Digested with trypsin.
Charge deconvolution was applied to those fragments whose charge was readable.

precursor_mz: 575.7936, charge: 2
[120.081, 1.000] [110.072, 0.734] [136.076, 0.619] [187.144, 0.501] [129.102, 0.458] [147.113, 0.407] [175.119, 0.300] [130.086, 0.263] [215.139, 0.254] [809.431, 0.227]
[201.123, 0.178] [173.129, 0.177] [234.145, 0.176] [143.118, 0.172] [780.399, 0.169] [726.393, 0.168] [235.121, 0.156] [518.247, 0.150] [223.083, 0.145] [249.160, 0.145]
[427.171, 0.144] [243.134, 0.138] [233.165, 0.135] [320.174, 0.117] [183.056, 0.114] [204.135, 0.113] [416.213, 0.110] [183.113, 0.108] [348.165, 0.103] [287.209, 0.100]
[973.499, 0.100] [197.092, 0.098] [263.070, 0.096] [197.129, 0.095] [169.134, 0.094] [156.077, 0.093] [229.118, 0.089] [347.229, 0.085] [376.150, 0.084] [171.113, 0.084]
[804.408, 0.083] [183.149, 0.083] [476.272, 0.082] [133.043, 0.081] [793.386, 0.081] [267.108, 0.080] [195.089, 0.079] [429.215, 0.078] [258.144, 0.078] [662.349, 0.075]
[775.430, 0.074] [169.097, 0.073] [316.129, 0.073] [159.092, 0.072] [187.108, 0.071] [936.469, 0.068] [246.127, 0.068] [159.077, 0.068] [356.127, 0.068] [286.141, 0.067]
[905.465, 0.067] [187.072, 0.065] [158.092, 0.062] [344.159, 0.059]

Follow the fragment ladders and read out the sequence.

A neutral mass of 1149.573 Da follows from the precursor at m/z 575.7936 with charge 2+.

Beginning at water plus a proton (19.018), read the y ions from the C-terminus:
y1 147.113: +128.095 = K
y2 234.145: +87.032 = S
y3 347.229: +113.084 = L/I
y4 476.272: +129.043 = E
y5 662.349: +186.077 = W
y6 775.430: +113.081 = L/I
Taking the last y ion from MH+ leaves 375.15 = an open gap

From a start of one proton (1.007), the b ions read from the N-terminal end:
b2 229.118: +228.111 = a gap that may be D + L/I, or E + V, or M + P (this step gives no order)
b3 376.150: +147.032 = M(+15.99)

Partial sequence: (228.111 Da)M[Oxidation]LWELSK. L stands for leucine or isoleucine, which have the same mass.

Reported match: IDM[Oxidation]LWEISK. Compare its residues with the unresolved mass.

228.111: ID, 228.111 by calculation
Its calculated mass is 1149.574 Da, and the precursor gives 1149.573.

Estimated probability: 99%
Assignments:
y1-H2O 129.102
y1-NH3 130.086
y1 147.113
immonium W 159.092
a2 201.123
b2 229.118
y2 234.145
y3 347.229
b3 376.150
y4 476.272
y5 662.349
y6 775.430
y8-CH4SO 973.499